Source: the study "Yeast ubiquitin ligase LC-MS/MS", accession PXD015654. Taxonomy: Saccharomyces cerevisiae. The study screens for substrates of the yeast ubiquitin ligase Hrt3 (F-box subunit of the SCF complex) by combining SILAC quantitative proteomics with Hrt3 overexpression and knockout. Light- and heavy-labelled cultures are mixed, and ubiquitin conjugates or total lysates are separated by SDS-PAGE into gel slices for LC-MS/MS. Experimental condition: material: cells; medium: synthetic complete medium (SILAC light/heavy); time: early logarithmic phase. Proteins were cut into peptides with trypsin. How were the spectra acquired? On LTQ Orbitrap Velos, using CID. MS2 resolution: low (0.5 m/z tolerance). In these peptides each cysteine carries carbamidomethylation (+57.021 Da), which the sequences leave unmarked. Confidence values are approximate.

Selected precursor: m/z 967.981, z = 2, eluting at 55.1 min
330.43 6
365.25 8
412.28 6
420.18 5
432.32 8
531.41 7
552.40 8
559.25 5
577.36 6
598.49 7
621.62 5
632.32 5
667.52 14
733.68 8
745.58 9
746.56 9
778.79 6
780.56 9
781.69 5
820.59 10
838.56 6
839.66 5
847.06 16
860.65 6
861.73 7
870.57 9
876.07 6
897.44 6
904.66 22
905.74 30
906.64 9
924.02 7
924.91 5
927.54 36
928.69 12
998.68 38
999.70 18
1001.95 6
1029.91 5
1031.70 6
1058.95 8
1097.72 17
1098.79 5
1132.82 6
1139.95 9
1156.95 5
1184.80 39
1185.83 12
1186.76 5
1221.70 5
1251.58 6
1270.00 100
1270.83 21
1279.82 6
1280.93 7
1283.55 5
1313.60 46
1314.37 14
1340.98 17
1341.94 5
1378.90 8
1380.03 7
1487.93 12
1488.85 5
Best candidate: SMASAFGVSVAFLDNDLGK[Label:13C(6)], 99%
Mods: a heavy SILAC label on K19
Formula: C79[13C]6H133N21O28S
Intensity explained: 36%
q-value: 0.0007
Protein: 26S proteasome regulatory subunit RPN7 (RPN7, Q06103)
Protein positions: 352-370
Order not fixed by the main ion series: S1-A5, G7-V8, N15-K19
Fragment annotation:
y5: 552.40
b6-H2O: 577.36
y6: 667.52
y7: 780.56
y7 13C: 781.69
b9-H2O: 820.59
b9: 838.56
y8: 927.54
y8 13C: 928.69
y9: 998.68
y9 13C: 999.70
y10: 1097.72
y10 13C: 1098.79
y11: 1184.80
y11 13C: 1185.83
y13: 1340.98
y13 13C: 1341.94
y14: 1487.93
y14 13C: 1488.85